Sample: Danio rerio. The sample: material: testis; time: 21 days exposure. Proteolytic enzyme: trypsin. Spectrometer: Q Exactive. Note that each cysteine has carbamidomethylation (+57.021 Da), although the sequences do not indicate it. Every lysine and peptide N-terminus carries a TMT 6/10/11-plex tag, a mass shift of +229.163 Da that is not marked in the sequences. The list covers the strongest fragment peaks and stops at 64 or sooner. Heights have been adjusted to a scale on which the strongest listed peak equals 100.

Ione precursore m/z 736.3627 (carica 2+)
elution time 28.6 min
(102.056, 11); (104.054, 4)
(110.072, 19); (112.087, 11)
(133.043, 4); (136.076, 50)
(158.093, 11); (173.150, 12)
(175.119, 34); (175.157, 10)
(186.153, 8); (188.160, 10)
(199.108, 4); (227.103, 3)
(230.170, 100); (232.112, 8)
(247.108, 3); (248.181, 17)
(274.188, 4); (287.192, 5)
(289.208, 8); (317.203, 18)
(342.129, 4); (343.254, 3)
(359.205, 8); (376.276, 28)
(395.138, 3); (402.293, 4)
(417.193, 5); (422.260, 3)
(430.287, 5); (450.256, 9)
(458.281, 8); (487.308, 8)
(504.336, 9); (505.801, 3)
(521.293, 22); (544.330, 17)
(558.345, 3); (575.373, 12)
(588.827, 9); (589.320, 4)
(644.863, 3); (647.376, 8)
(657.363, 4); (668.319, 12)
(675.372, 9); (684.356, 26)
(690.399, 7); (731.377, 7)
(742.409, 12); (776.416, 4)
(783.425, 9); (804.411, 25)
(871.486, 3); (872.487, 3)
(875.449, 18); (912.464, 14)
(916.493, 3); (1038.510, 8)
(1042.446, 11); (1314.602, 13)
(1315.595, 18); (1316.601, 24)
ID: SLGGMEAYCVR, 0.99
Mods: only the fixed ones
Calculated monoisotopic mass: 1470.7162 Da
Explained intensity: 52%
Backbone bonds with an ion: 10 of 10
Protein match: T-complex protein 1 subunit delta (cct4, Q6PH46)
Residues: 436-446
Protein's organism: Danio rerio
Observed mass: 1470.711 Da
Matched peaks:
mz,ion
102.06,imm. E
104.05,imm. M
112.09,imm. R-NH3
133.04,imm. C(cam)
136.08,imm. Y
158.09,y1-NH3
175.12,y1
230.17,cleaved tag
274.19,y2
289.21,a1
317.20,b1
395.14,internal AYC
402.29,a2
417.19,y3-NH3
430.29,b2
487.31,b3
544.33,b4
647.38,a5
657.36,b5-H2O
668.32,y5
675.37,b5
776.42,a6
804.41,b6
875.45,b7
1038.51,b8
1042.45,y9